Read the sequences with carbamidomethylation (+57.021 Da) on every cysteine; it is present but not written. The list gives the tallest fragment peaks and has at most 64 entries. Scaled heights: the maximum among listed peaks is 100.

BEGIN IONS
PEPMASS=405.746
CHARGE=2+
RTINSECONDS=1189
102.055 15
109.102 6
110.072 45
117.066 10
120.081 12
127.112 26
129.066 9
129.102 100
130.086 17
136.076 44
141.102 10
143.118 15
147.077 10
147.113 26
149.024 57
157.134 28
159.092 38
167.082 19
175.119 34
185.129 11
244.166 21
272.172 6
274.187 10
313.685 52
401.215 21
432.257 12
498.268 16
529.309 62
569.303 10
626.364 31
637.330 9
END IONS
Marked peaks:
175.119,y1+
401.215,y3+
529.309,y4+
626.364,y5+
313.685,y5++
185.129,b2+
157.134,a2+
Assignment: ALPKPQ(deam)R [95%]
Elemental formula: C36H63N11O10; Monoisotopic mass: 809.4759 Da; Intensity explained: 31%; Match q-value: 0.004; From protein: Hemopexin (HPX, F6X1I8); Protein's organism: Equus caballus; Precursor neutral mass: 809.477 Da

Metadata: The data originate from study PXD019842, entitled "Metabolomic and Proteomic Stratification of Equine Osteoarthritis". Sample organism: Equus caballus. The sample: material: synovial fluid; extract: native (no depletion). Proteolysis: trypsin. Instrument: Q Exactive.